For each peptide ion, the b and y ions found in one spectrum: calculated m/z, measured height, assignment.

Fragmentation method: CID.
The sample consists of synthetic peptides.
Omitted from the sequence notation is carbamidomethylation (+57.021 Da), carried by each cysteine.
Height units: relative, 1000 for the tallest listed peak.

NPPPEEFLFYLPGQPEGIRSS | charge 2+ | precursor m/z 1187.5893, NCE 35
[
	1082.042/1000 y19++
	1027.517/978 y10
	1130.568/961 y20++
	1140.601/262 y11
	745.384/226 y7
	1303.664/209 y12
	1347.662/190 b11
	1450.733/163 y13
	1234.578/95 b10
	1629.795/81 b14
	1563.817/67 y14
	1710.885/51 y15
	1071.515/50 b9
	930.464/38 y9
	519.289/37 y5
	924.446/31 b8
	1135.068/27 b20++
	1033.515/22 y18++
	1839.928/15 y16
	873.442/14 y8
	811.362/12 b7
	648.331/12 y6
	1855.890/11 b16
	664.294/8 b6
	1091.552/8 b19++
	1501.736/6 b13
	1444.715/6 b12
	782.412/5 y14++
	535.251/4 b5
	349.183/4 y3
	462.267/3 y4
	1968.970/3 y17
	984.989/2 y17++
	1912.912/2 b17
	652.336/1 y12++
	920.467/1 y16++
	1726.848/1 b15
	406.208/1 b4
	514.262/1 y10++
]

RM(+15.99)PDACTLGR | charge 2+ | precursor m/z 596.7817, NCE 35
[
	677.340/1000 y6
	516.224/451 b4
	889.420/158 y8
	1036.455/120 y9
	1018.444/47 b9
	961.423/47 b8
	848.339/41 b7
	509.726/34 b9++
	304.144/33 b2
	446.272/25 y4
	747.291/20 b6
	345.224/17 y3
	792.367/15 y7
	606.303/15 y5
	445.213/13 y8++
	518.731/11 y9++
	232.140/11 y2
	175.119/11 y1
	481.215/9 b8++
	424.673/8 b7++
	401.197/6 b3
	374.149/3 b6++
	294.134/2 b5++
	339.174/2 y6++
]

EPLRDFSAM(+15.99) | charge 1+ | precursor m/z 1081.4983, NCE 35
[
	952.456/1000 y8
	916.452/217 b8
	611.315/129 b5
	855.403/113 y7
	496.288/45 b4
	742.319/26 y6
	845.415/25 b7
	758.383/16 b6
	471.191/5 y4
	586.218/3 y5
	324.122/1 y3
]

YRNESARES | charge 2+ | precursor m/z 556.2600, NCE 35
[
	503.739/1000 b8++
	439.217/398 b7++
	792.348/322 y7
	549.263/306 y5
	320.172/139 b2
	474.728/109 y8++
	563.257/108 b4
	721.326/101 b6
	678.305/97 y6
	462.231/72 y4
	434.215/62 b3
	650.289/59 b5
	396.678/55 y7++
	391.194/37 y3
	235.092/36 y2
	877.427/25 b7
	361.167/21 b6++
	282.132/17 b4++
	275.135/17 y5++
]

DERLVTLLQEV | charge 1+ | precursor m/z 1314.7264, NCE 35
[
	1199.699/1000 y10
	1070.657/186 y9
	1197.647/139 b10
	1068.605/35 b9
	940.546/21 b8
	827.462/17 b7
	613.330/7 b5
	714.378/7 b6
	401.178/6 b3
	514.262/5 b4
	702.403/4 y6
	601.356/2 y5
	914.556/2 y8
	801.472/2 y7
	488.271/1 y4
	375.187/1 y3
]

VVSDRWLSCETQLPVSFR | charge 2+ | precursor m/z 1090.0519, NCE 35
[
	889.954/1000 y14++
	947.467/327 y15++
	947.531/327 y8
	605.341/223 y5
	1574.763/180 b13
	1232.573/164 b10
	1323.636/157 y11
	1622.800/141 y13
	718.425/91 y6
	1436.720/81 y12
	1461.679/81 b12
	943.500/74 b8
	1236.604/72 y10
	557.304/70 b5
	856.468/62 b7
	1076.573/52 y9
	846.483/49 y7
	1770.884/42 b15
	1040.518/41 y17++
	743.383/29 b6
	929.462/28 b16++
	1333.620/27 b11
	409.219/19 y3
	787.885/13 b13++
	990.983/11 y16++
	836.412/11 b14++
	508.288/11 y4
	1103.530/11 b9
	1857.916/10 b16
	731.343/10 b12++
	616.790/9 b10++
	552.269/8 b9++
	401.203/6 b4
	885.946/6 b15++
	662.322/6 y11++
	667.314/4 b11++
	322.187/4 y2
	1893.928/1 y15
]

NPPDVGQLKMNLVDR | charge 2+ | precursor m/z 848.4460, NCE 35
[
	791.424/1000 y14++
	742.898/633 y13++
	636.858/224 y11++
	1173.641/168 y10
	747.382/152 y6
	1484.789/133 y13
	1272.709/122 y11
	875.477/100 y7
	1521.773/79 b14
	1387.736/79 y12
	821.415/70 b8
	616.341/61 y5
	988.561/60 y8
	523.251/38 b5
	389.214/34 y3
	424.183/33 b4
	502.298/32 y4
	1116.619/31 y9
	949.510/30 b9
	1406.746/28 b13
	587.324/24 y10++
	694.372/20 y12++
	1307.678/20 b12
	290.146/17 y2
	1080.551/15 b10
	1194.594/15 b11
	708.331/13 b7
	761.390/11 b14++
	703.877/8 b13++
	654.342/7 b12++
	580.273/5 b6
	494.784/5 y8++
	309.156/3 b3
	475.259/3 b9++
	438.242/2 y7++
	1581.842/1 y14
]

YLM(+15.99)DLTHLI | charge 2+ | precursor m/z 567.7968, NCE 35
[
	858.439/1000 y7
	502.250/618 b8++
	539.217/581 b4
	711.404/491 y6
	483.293/362 y4
	486.265/232 y8++
	424.190/231 b3
	445.707/226 b7++
	382.245/216 y3
	277.155/199 b2
	890.408/184 b7
	429.723/182 y7++
	596.377/100 y5
	245.186/91 y2
	1003.492/85 b8
	652.301/85 b5
	753.349/81 b6
	971.523/23 y8
	356.205/6 y6++
	242.150/2 y4++
]

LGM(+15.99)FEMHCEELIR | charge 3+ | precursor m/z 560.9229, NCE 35
[
	784.339/1000 y12++
	682.310/702 y10++
	755.828/602 y11++
	544.255/455 y8++
	530.330/158 y4
	478.735/139 y7++
	608.776/105 y9++
	318.148/76 b3
	576.220/58 b9++
	697.283/54 b11++
	511.698/52 b8++
	659.372/51 y5
	401.287/50 y3
	819.403/46 y6
	640.741/41 b10++
	594.259/41 b5
	175.119/41 y1
	201.147/38 y3++
	410.205/27 y6++
	288.203/27 y2
	431.683/24 b7++
	862.359/22 b7
	465.217/22 b4
	171.113/20 b2
	956.462/19 y7
	725.300/14 b6
	1022.389/10 b8
	330.190/9 y5++
	1087.502/5 y8
	1393.558/4 b11
	1151.432/4 b9
	1280.474/1 b10
]

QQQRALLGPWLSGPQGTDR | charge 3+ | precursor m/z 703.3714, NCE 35
[
	817.380/1000 y8
	646.367/800 b11++
	730.348/722 y7
	635.812/557 y12++
	673.326/548 y6
	692.354/546 y13++
	784.415/444 y15++
	689.883/423 b12++
	589.825/291 b10++
	607.302/260 y11++
	838.489/245 b7
	895.511/222 b8
	718.394/216 b13++
	930.464/215 y9
	448.215/171 y4
	448.259/171 b8++
	926.495/148 y17++
	576.274/117 y5
	725.405/96 b6
	967.498/93 b18++
	419.748/93 b7++
	541.284/90 b4
	909.984/88 b17++
	1270.617/84 y12
	1213.596/67 y11
	409.194/66 y8++
	558.775/65 y10++
	337.167/63 y6++
	748.896/53 y14++
	990.524/51 y18++
	862.466/46 y16++
	766.920/43 b14++
	496.785/36 b9++
	612.321/36 b5
	1116.543/33 y10
	1291.727/32 b11
	391.194/30 y3
	365.678/29 y7++
	1178.643/27 b10
	363.206/24 b6++
	992.564/22 b9
	290.146/21 y2
	271.146/19 b4++
	1435.781/15 b13
	306.664/14 b5++
	1383.702/12 y13
	385.183/11 b3
	257.124/8 b2
	288.640/7 y5++
	1378.759/2 b12
	1567.823/1 y15
]

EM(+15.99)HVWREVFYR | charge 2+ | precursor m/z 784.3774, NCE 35
[
	719.856/1000 y10++
	584.319/391 y4
	646.338/255 y9++
	984.436/209 b7
	713.362/138 y5
	697.322/133 b10++
	1393.636/133 b10
	485.251/65 y3
	1083.504/61 b8
	1230.572/61 b9
	699.292/44 b5
	1055.542/43 y7
	577.809/41 y8++
	338.182/40 y2
	513.213/35 b4
	350.150/32 b5++
	542.256/30 b8++
	615.790/26 b9++
	855.393/24 b6
	869.463/21 y6
	414.144/17 b3
	1154.611/15 y8
	428.200/8 b6++
	277.085/7 b2
	435.235/5 y6++
	1291.669/3 y9
	357.184/2 y5++
	1438.705/2 y10
]

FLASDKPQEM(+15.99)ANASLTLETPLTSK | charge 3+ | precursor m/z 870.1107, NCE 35
[
	860.914/1000 b16++
	989.551/614 y9
	861.435/510 y16++
	775.420/508 y7
	981.977/478 b18++
	646.377/406 y6
	810.390/404 b15++
	545.329/376 y5
	888.504/339 y8
	710.332/287 b13++
	917.456/266 b17++
	1189.667/200 y11
	662.351/137 b6
	582.274/123 b10++
	1137.570/117 b21++
	1260.705/114 y12
	534.256/102 b5
	1102.635/101 y10
	723.396/91 y14++
	973.991/86 y18++
	887.462/72 b8
	753.848/72 b14++
	551.821/65 y10++
	674.814/56 b12++
	595.337/47 y11++
	1374.747/45 y13
	759.404/41 b7
	1234.577/41 b11
	335.193/37 y3
	332.197/36 b3
	630.856/36 y12++
	448.277/34 y4
	1231.128/32 y23++
	261.160/26 b2
	1348.620/24 b12
	495.279/24 y9++
	1419.657/23 b13
	1445.785/16 y14
	1163.540/15 b10
	419.229/14 b4
	444.235/13 b8++
	444.755/13 y8++
	273.168/8 y5++
	1081.028/6 b20++
]